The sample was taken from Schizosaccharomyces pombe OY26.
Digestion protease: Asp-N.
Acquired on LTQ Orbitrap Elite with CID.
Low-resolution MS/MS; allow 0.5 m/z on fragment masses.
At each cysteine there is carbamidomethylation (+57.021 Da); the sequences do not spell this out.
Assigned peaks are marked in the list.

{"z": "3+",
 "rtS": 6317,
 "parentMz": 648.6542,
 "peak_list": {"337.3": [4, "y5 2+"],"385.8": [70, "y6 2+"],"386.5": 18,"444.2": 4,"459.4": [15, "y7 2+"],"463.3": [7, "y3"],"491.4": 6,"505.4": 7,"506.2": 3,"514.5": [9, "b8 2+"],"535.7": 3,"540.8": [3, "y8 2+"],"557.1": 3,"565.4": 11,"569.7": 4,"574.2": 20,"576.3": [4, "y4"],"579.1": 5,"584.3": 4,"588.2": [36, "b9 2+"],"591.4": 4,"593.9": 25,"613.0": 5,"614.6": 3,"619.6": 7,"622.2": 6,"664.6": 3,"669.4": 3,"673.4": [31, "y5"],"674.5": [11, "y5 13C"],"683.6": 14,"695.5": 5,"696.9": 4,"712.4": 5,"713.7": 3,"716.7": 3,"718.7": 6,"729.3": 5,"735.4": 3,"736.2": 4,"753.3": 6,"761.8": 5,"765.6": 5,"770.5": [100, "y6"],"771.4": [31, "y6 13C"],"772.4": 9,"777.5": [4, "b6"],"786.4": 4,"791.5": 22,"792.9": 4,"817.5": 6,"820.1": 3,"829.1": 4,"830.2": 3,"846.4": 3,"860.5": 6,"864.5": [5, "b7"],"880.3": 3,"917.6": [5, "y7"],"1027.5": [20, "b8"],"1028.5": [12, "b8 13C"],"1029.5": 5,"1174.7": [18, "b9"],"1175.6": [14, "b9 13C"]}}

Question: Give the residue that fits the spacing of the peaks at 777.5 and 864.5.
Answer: Peak-to-peak difference 87.0; matches serine (S), residue mass 87.0.

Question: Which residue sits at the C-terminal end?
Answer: R, that is, arginine.

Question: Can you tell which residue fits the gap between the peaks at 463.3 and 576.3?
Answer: Gap 113.0: leucine or isoleucine (L/I), residue mass 113.1.

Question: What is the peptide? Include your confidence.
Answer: {"DAKYWLSYFPPLCQR": 0.99}